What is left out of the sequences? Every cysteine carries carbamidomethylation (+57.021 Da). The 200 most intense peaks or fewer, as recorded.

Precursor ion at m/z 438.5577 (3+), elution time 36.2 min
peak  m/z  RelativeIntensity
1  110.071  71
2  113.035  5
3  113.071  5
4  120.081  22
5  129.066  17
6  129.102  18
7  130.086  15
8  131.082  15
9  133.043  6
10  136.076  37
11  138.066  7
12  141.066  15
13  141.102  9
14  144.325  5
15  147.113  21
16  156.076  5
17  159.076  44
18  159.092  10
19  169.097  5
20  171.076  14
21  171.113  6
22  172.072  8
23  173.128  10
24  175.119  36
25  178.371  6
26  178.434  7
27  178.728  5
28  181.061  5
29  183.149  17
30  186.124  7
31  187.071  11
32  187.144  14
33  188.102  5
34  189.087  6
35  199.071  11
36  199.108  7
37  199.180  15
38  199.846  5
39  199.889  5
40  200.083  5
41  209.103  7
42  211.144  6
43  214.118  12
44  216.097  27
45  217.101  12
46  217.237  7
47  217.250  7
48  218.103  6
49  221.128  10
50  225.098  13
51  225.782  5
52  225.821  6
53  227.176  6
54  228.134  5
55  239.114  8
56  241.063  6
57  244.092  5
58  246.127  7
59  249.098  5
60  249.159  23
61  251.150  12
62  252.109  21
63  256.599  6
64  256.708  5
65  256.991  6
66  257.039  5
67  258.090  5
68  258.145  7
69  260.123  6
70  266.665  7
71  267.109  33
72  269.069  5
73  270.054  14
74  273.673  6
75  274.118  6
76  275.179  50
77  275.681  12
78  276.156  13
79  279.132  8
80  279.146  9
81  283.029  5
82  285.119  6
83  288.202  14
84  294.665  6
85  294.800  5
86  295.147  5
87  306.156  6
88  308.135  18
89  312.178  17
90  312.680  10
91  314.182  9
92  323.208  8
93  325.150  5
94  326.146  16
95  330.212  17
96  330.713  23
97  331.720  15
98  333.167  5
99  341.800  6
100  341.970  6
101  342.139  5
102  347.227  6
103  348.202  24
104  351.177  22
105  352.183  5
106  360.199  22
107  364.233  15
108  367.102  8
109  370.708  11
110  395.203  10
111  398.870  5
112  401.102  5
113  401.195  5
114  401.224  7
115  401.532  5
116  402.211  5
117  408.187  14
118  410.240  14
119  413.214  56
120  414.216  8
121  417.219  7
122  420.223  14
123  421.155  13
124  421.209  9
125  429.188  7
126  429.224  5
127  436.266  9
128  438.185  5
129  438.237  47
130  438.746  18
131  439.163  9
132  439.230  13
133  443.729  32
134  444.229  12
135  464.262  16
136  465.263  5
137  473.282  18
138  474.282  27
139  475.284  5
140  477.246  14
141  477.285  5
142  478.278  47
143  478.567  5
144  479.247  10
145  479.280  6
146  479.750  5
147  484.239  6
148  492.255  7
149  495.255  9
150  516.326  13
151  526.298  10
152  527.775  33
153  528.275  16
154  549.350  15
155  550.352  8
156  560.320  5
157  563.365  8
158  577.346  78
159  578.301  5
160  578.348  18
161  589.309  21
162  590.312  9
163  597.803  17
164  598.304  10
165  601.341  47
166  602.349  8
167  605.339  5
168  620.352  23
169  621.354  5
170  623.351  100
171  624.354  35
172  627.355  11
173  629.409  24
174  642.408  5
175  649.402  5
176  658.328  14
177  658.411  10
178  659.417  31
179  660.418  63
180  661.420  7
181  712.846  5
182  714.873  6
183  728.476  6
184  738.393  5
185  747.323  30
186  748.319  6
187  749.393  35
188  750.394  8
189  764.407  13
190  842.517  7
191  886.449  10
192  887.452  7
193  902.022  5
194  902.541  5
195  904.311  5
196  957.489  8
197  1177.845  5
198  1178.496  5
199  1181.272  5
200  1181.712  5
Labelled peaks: y(1) +R 175.119, y(3) +AN 360.199, y(4) +L 473.282, y(5) +F 620.352, y(6) +E 749.393, y(7) +H 886.449, y(7)²⁺ 443.729, y(8) +A 957.489, y(8)²⁺ 479.247, y(9)²⁺ +P 527.775, y(9)³⁺ 352.183, y(10)²⁺ +T 578.301, b(2) +TG 159.076, b(3) +T 260.123, y(11)-H2O²⁺ 597.803, b(2)-H2O 141.066, a(2) 131.082, int(PAH) 306.156, immonium H 110.071, immonium F 120.081, y(7)²⁺ iso1 444.229, y(8)²⁺ iso1 479.750, y(9)²⁺ iso1 528.275, y(11)-H2O²⁺ iso1 598.304, y(5) iso1 621.354, y(6) iso1 750.394, y(7) iso1 887.452
Interpretation: TGTPAHEFLANR [very high, 99%]
Modifications: none | Elemental formula: C57H88N18O18 | Monoisotopic mass: 1312.6524 Da | Backbone bonds with an ion: 9 of 11 | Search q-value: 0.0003 | Protein: Pleckstrin homology-like domain (A0A0F7SMT2) | Position in protein: 1661-1672 | Residues whose order the peaks leave open: T1-G2, A10-N11
Probable second peptide in the scan: IIHNVIPIHEK (3+), giving y(1) 147.113, b(2) 227.176, y(2) 276.156, b(3) 364.233, y(3) 413.214, b(4) 478.278, y(4) 526.298, b(5) 577.346, y(5) 623.351

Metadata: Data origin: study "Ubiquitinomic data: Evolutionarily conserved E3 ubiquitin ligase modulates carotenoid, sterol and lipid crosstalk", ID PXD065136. The sample material stems from Phaffia rhodozyma. Experimental condition: strain: CBS 6938; material: cells; time: 12 h culture; extract: K-ε-GG ubiquitin remnant peptide enrichment. Proteins were proteolysed with trypsin. Note that the data were acquired on Q Exactive HF-X with HCD fragmentation.